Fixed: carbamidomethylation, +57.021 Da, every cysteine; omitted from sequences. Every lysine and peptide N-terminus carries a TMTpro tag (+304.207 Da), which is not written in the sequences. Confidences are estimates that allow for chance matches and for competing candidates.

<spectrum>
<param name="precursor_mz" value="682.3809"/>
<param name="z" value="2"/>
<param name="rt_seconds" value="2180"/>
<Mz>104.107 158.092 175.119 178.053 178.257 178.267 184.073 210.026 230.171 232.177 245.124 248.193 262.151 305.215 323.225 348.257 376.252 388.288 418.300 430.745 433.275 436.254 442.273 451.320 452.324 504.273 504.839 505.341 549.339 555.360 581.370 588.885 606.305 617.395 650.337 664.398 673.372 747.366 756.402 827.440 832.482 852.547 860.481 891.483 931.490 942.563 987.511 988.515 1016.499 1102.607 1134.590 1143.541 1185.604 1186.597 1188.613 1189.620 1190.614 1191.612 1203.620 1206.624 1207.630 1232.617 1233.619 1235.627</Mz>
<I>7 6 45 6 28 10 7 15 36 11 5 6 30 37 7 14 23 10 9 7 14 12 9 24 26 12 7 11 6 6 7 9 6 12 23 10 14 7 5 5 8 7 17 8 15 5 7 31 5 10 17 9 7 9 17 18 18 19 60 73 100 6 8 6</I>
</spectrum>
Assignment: QALNEIESR
Confidence: 99%
Alternatives: none found
Mods: only the fixed ones
Theoretical neutral mass: 1362.7428 Da
Mass error: +3.3 ppm
Share of listed intensity explained: 23%
Cleavages seen: 5 of 8
Protein's organism: Mus musculus
Observed mass: 1362.747 Da
Residues the ladder does not order: A2-L3, N4-E5, I6-E7
Ions assigned: 175.119 y1 | 305.215 intact tag | 262.151 y2 | 860.481 b5 | 931.490 y8 | 673.372 p-H2O++ | 433.275 b1 | 617.395 b3 | 504.273 y4 | 1102.607 b7 | 832.482 a5 | 747.366 y6 | 158.092 y1-NH3 | 245.124 y2-NH3

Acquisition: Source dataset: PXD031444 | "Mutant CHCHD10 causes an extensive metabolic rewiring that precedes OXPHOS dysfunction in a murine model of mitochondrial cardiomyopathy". The sample under study is from Mus musculus. Sample conditions: material: heart. Proteolysis: trypsin. Note that the data were acquired on Orbitrap Fusion Lumos with HCD fragmentation.